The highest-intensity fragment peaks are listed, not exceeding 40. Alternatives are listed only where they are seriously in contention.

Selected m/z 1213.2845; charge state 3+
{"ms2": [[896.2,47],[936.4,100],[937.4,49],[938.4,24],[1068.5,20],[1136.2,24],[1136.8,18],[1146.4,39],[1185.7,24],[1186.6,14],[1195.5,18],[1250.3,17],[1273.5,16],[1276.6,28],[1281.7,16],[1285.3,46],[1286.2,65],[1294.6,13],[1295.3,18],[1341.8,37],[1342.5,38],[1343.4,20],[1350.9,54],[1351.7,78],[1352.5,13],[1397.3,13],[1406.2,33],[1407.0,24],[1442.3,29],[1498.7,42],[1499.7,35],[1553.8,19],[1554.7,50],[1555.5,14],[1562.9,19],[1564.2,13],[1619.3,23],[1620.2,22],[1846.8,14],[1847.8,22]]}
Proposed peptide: LSAQIQNAEIAQVHTELPAGYESHIPSSQLNYK as its M+1 isotope, highly likely, 90%
Neutral mass: 3636.832 Da (M+1 peak)
Annotation:
* 896.2 = y16++
* 936.4 = y8
* 937.4 = y8 13C
* 1068.5 = b10
* 1136.2 = y20++
* 1146.4 = y31+++
* 1185.7 = y21++
* 1273.5 = y11
* 1285.3 = y23++
* 1294.6 = b24++
* 1341.8 = y24++
* 1397.3 = y25-H2O++
* 1406.2 = y25++
* 1498.7 = y27++
* 1553.8 = y28-H2O++
* 1562.9 = y28++
* 1619.3 = y29++
* 1846.8 = b17

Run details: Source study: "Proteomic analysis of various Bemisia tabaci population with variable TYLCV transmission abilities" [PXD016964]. The sample analysed here came from Bemisia tabaci. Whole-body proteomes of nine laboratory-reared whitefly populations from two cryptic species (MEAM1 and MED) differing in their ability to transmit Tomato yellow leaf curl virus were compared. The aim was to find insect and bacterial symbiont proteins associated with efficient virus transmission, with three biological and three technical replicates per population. Conditions of this sample: material: whole adult insects; medium: cotton seedlings. The protease here was trypsin. Instrument for these spectra: LTQ Orbitrap Velos. MS2 resolution: low (0.5 m/z tolerance).